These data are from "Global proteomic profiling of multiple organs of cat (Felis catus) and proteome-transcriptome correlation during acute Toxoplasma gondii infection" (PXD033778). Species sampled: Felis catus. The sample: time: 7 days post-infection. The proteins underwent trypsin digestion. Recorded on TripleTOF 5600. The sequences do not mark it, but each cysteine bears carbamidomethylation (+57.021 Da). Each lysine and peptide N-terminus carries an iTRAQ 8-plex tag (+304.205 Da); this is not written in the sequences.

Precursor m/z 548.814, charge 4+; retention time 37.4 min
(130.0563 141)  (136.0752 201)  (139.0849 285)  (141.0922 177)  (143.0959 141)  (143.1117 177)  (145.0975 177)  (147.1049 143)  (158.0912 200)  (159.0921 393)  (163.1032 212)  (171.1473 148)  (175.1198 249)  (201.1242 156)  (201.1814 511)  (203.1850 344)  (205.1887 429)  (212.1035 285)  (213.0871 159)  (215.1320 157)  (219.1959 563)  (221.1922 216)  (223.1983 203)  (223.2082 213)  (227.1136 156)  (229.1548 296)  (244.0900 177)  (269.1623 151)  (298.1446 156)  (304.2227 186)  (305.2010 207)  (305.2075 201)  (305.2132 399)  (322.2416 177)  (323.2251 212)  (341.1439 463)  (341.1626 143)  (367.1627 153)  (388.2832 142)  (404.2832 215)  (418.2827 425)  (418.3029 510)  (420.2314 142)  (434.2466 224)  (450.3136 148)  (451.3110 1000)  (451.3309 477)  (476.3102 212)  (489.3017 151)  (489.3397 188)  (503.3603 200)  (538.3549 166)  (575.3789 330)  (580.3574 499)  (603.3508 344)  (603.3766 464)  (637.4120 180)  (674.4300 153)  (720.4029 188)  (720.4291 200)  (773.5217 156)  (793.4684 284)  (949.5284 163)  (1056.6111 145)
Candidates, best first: {"IANPDQLLTQDVEK": 0.90}
Modifications: only the fixed ones; Formula: C82[13C]14H162N24[15N]2O31; Monoisotopic mass: 2191.2310 Da; Cleavages seen: 6 of 13; Taxon: Felis catus; Precursor neutral mass: 2191.227 Da; Residues whose order the peaks leave open: P4-L7, L8-V12
Peak identities:
y1: 451.3110
y2: 580.3574
b1: 418.3029
b2: 489.3397
b3: 603.3766
b7: 1056.6111
a3: 575.3789
cleaved tag: 305.2132